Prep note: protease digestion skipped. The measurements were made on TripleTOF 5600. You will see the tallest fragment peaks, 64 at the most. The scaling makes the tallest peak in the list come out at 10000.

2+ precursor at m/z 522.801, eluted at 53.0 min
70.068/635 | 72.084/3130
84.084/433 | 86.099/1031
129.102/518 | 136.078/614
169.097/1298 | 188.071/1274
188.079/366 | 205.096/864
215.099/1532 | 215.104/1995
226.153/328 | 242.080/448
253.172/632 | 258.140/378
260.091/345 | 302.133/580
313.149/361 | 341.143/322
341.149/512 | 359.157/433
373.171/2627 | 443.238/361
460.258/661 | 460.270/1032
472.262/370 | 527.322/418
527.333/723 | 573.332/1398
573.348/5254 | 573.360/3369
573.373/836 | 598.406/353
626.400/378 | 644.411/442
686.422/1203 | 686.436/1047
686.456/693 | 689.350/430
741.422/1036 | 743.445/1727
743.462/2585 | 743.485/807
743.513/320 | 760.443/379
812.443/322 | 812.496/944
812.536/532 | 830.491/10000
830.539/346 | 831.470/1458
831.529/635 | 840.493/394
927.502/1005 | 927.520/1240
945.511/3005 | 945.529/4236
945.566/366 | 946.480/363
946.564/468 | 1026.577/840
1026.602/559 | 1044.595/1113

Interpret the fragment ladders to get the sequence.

The precursor sits at m/z 522.801 with charge 2+, so the neutral mass is 1043.587 Da.

y series, reading in from the C-terminus, initial value water plus a proton (19.018):
y1 205.096: +186.078 = W
y3 460.270: +255.174 = a gap that could be R + V
y4 573.348: +113.078 = L/I
y5 686.436: +113.088 = L/I
y6 743.462: +57.026 = G
y7 830.491: +87.029 = S
y8 945.511: +115.020 = D
Interval from the last y ion to the full peptide (MH+): 99.08 = V

We read the b series from the N-terminus, starting from a proton (1.007):
b2 215.104: +214.097 = a gap that could be D + V
b3 302.133: +87.029 = S
b4 359.157: +57.024 = G
b? 741.422: +382.265 = a gap, not read here
b? 840.493: +99.071 = V
Final b -> MH+ less water: 186.09 = W

Joining the ladders at b 741.422 and y 460.270: 156.09 = R

Sequence matched: VDSGILRVW (theoretical mass 1043.576 Da). The mass differences alone cannot distinguish L from I.

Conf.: 0.99
Peaks accounted for: imm L/I (86.099) | y1 (205.096) | b2 (215.104) | b3 (302.133) | b4-18 (341.143) | b4 (359.157) | int. DSGI (373.171) | y3-17 (443.238) | y3 (460.270) | y4 (573.348) | y5 (686.436) | b7 (741.422) | y6 (743.462) | a8 (812.496) | y7 (830.491) | b8 (840.493) | y8-18 (927.502) | y8 (945.511)